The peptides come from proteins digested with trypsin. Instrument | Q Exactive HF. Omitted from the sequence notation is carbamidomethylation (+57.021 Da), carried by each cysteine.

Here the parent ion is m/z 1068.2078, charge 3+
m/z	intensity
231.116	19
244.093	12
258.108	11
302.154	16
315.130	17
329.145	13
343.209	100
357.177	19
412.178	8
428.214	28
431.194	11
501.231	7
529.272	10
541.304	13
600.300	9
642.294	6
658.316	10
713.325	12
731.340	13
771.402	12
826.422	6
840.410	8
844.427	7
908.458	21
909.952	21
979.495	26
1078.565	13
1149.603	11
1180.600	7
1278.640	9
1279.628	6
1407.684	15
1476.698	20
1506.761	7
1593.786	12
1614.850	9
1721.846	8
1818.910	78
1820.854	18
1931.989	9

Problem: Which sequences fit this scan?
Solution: MVAEQTAIANEILPGASVEEAVAHLEADPAR
Confidence in the match: 99%
Other possibilities: none in contention

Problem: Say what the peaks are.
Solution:
y3: 343.209
y5: 529.272
y6: 658.316
y7: 771.402
y8: 908.458
y9: 979.495
y10: 1078.565
y11: 1149.603
y12: 1278.640
y13: 1407.684
y14: 1506.761
y15: 1593.786
y17: 1721.846
y18: 1818.910
y18^2+: 909.952
y19: 1931.989
b2: 231.116
b3: 302.154
b4: 431.194
b7: 731.340
b8: 844.427
b6-H2O: 642.294
b7-H2O: 713.325
internal NE: 244.093
internal EQ: 258.108
internal ANE: 315.130
internal AEQ: 329.145
internal NEI: 357.177
internal VAEQ: 428.214